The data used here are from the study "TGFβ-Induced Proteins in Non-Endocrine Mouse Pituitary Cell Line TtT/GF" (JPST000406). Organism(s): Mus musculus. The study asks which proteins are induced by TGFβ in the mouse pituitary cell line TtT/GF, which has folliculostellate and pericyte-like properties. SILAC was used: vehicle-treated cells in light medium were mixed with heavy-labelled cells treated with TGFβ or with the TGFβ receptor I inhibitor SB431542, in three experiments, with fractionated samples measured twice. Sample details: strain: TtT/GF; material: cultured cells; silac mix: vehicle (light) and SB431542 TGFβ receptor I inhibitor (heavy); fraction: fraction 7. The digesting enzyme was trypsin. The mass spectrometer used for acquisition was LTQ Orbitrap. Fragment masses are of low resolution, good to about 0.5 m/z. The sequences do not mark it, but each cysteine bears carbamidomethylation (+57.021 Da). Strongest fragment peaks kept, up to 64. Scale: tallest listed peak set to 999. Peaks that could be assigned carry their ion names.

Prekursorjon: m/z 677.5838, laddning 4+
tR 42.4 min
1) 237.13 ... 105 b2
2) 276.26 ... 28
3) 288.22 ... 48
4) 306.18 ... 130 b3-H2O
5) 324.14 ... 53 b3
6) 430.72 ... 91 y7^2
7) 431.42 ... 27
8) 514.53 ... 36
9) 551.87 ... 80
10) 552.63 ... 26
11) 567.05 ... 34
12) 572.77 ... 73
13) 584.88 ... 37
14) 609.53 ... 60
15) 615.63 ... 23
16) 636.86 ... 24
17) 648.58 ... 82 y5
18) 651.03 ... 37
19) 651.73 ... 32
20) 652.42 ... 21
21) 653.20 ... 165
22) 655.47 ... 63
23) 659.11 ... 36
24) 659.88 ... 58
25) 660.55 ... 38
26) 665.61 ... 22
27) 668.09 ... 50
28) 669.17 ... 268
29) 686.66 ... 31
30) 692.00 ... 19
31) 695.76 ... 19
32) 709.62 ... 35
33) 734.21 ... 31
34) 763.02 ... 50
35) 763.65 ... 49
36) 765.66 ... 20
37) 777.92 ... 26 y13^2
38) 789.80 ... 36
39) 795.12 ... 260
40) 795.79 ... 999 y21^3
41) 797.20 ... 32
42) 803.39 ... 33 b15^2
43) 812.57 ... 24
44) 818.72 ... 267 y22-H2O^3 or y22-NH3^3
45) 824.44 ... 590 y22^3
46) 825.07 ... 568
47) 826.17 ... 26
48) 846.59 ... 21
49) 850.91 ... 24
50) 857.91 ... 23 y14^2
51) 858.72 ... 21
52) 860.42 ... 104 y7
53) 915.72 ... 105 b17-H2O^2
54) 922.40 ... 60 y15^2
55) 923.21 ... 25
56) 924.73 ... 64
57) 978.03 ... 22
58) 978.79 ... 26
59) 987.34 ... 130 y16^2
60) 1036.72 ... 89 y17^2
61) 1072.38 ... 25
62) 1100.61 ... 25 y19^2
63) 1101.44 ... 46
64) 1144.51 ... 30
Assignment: VHSPSGAVEECHVSELEPDK[Label:13C(6)]YAVR[Label:13C(6)]
Certainty: secure
Could also be: none close
PTMs: a heavy SILAC label on K20 and a heavy SILAC label on R24
Formula: C103[13C]12H179N33O40S
Precursor mass error: -1.8 ppm
Cleavages seen: 11 of 23
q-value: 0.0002
Protein: Filamin-B (Flnb, Q80X90)
Protein positions: 2323-2346
Precursor neutral mass: 2706.306 Da
Order taken from the database: V1-H2, P4-S5, G6-A7, H12-E15, L16-E17, P18-D19, K20-R24